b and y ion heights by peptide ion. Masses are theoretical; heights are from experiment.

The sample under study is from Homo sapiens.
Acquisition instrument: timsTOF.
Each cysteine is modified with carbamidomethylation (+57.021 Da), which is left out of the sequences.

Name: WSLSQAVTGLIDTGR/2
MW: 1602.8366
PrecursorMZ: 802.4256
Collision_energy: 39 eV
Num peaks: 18
333.188 17 y3+
387.203 41 b3+
448.215 86 y4+
474.235 36 b4+
561.299 23 y5+
602.293 53 b5+
673.330 41 b6+
674.383 24 y6+
731.405 98 y7+
772.399 35 b7+
832.452 31 y8+
873.446 34 b8+
931.521 100 y9+
1002.558 32 y10+
1043.552 29 b10+
1130.616 42 y11+
1217.648 30 y12+
1330.733 21 y13+

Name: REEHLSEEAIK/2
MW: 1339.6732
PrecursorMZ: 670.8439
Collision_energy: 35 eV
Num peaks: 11
260.197 59 y2+
460.277 58 y4+
552.253 96 b4+
589.319 50 y5+
665.337 52 b5+
676.351 48 y6+
752.369 18 b6+
926.494 48 y8+
1010.454 41 b8+
1081.491 19 b9+
1194.575 100 b10+

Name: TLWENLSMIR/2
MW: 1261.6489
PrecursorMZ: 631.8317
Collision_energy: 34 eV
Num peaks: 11
401.218 30 b3+
419.243 33 y3+
506.276 95 y4+
530.261 44 b4+
619.360 48 y5+
644.304 53 b5+
733.403 52 y6+
757.388 27 b6+
844.420 12 b7+
862.445 100 y7+
1048.524 33 y8+

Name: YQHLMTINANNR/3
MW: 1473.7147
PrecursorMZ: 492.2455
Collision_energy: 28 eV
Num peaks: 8
403.205 53 y3+
429.188 49 b3+
474.242 96 y4+
501.247 46 b8++
542.272 66 b4+
588.285 76 y5+
673.313 100 b5+
774.360 84 b6+

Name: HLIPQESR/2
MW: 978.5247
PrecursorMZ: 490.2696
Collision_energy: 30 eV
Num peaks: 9
251.150 13 b2+
262.151 10 y2+
364.234 4 b3+
391.194 15 y3+
519.252 16 y4+
616.305 100 y5+
718.388 8 b6+
729.389 33 y6+
842.473 17 y7+

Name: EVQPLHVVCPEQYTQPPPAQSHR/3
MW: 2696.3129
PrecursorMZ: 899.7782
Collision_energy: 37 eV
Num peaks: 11
445.236 82 y8++
695.358 25 y6+
708.851 67 b12++
790.382 58 b13++
792.411 100 y7+
803.441 85 b7+
840.906 89 b14++
889.464 77 y8+
904.935 69 b15++
1017.522 25 y9+
1118.570 12 y10+

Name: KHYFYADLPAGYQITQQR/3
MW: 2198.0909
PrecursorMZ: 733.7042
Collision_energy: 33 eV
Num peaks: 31
303.178 65 y2+
387.217 71 y6++
431.236 72 y3+
463.214 89 b7++
468.749 63 y7++
497.259 68 y8++
519.756 38 b8++
532.284 67 y4+
532.778 38 y9++
568.282 40 b9++
581.304 64 y10++
603.801 62 b10++
632.311 71 b11++
637.846 59 y11++
645.368 70 y5+
713.843 33 b12++
739.356 48 b5+
773.426 100 y6+
777.872 67 b13++
810.393 27 b6+
812.410 35 y14++
834.414 5 b14++
885.944 62 y15++
925.420 17 b7+
936.490 15 y7+
948.968 49 b16++
993.511 30 y8+
1038.504 30 b8+
1064.548 26 y9+
1161.601 29 y10+
1263.616 48 b11+

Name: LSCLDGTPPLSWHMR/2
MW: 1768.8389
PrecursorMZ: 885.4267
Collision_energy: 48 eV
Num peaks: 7
361.154 100 b3+
443.218 31 y3+
474.238 23 b4+
589.265 31 b5+
716.330 23 y5+
926.466 29 y7+
1296.615 33 y11+

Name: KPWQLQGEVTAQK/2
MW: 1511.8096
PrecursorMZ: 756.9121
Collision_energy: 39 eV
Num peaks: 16
226.155 100 b2+
275.171 44 y2+
346.208 23 y3+
412.234 66 b3+
447.256 9 y4+
546.325 64 y5+
653.377 42 b5+
675.367 46 y6+
732.389 45 y7+
781.436 47 b6+
860.447 24 y8+
967.500 41 b8+
1066.568 59 b9+
1167.616 16 b10+
1238.653 30 b11+
1366.711 8 b12+

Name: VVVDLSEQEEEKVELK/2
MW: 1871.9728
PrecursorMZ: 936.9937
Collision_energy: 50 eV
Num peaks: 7
413.239 86 b4+
488.308 100 y4+
526.324 91 b5+
616.403 28 y5+
874.488 51 y7+
1003.531 44 y8+
1131.589 10 y9+